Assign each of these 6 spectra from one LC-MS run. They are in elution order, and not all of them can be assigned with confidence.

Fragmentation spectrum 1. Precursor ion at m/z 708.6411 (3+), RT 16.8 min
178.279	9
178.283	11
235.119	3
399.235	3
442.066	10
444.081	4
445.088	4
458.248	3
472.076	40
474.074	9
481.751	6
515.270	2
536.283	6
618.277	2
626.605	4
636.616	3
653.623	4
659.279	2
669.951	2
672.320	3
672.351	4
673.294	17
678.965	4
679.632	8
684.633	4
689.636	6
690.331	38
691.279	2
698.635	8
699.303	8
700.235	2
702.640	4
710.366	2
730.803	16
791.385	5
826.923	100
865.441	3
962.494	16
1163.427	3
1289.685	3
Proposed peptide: none found

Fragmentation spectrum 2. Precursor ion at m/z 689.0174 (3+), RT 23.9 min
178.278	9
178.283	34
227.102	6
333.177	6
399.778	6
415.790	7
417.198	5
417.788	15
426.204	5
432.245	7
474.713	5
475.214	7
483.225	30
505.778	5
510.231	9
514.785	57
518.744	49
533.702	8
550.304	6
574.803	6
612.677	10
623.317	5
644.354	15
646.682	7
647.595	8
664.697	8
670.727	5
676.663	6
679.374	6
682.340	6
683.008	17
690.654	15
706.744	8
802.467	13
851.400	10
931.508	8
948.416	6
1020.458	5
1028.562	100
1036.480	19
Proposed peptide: none found
Seems to contain ions of: TAHELANNNAPEGTLVVADK, 3+, precursor 688.68. Ions: y3 333.177, y4 432.245, b6 623.317, y8 802.467, b8 851.400, y9 931.508, y10 1028.562, b10 1036.480

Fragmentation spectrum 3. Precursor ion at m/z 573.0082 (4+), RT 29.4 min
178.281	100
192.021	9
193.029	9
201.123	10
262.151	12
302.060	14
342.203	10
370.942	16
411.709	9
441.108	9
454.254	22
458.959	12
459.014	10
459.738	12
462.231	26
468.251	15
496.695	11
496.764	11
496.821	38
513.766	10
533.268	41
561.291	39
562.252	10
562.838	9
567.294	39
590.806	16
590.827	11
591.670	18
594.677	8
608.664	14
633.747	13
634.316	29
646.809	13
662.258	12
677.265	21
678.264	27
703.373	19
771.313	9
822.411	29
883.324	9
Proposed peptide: not identified

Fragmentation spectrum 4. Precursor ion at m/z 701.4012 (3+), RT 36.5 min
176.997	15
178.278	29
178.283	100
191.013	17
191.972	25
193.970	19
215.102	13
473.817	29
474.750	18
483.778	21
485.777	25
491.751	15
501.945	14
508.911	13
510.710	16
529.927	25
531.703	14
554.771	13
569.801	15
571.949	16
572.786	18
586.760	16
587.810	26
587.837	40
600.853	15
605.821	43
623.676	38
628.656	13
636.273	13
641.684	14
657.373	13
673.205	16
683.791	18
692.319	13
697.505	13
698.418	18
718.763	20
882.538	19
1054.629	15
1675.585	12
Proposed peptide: not identified

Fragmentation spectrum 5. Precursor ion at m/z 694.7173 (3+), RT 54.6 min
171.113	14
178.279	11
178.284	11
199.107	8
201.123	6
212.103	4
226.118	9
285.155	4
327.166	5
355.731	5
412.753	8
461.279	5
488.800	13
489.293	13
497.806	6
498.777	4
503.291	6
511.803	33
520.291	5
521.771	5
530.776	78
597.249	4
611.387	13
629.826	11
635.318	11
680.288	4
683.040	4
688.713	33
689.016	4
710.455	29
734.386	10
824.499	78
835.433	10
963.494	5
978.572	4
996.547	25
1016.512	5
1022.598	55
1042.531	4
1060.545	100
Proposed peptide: unknown

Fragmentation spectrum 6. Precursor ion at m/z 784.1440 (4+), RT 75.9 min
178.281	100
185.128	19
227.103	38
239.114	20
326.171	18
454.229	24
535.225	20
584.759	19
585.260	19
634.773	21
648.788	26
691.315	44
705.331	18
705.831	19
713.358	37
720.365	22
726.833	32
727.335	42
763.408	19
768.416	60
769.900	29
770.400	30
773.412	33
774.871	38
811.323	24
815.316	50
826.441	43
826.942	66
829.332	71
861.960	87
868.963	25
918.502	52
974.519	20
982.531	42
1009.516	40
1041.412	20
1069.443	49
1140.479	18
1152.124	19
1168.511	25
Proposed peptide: not identified

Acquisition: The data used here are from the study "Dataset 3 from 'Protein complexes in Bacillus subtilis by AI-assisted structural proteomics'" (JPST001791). Taxon: Bacillus subtilis subsp. subtilis str. 168. Cleaved with trypsin. Acquired on Orbitrap Fusion Lumos.